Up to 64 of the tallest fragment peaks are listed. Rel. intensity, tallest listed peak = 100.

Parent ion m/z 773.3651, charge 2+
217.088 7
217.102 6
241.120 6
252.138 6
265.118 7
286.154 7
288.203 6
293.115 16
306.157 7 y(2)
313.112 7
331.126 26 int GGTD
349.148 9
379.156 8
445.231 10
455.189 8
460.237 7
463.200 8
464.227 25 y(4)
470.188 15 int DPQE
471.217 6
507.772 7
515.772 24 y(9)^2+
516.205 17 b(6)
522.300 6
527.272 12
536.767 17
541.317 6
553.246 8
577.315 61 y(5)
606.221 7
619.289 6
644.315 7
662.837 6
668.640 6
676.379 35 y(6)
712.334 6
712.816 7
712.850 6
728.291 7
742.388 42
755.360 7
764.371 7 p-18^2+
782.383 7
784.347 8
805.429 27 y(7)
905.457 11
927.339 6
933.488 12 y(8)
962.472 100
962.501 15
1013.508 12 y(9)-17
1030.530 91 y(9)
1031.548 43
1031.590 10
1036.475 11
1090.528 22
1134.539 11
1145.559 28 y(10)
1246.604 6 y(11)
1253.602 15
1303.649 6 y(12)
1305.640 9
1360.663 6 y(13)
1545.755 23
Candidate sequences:
#1 NAGGTDPQEVLSAMR, probability 99%
Modified residues: none; Chemical formula: C62H104N20O24S; Calculated mass: 1544.7253 Da; Precursor mass error: -6.2 ppm; Explained intensity: 41%; Bonds covered: 11 of 14; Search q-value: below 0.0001; Protein: Sulfhydryl oxidase (qsox1, A0A8D0CYQ7); Observed mass: 1544.716 Da
Probable second peptide in the scan: EYYQGYGYYAIR (2+), giving y(2) 288.203, b(2) 293.115, y(4) 522.300, y(6) 742.388, y(7) 905.457, y(8) 962.472, y(9) 1090.528, y(10) 1253.602

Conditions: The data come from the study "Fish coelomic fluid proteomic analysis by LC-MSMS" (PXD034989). Protease: trypsin. These spectra were measured on timsTOF Pro.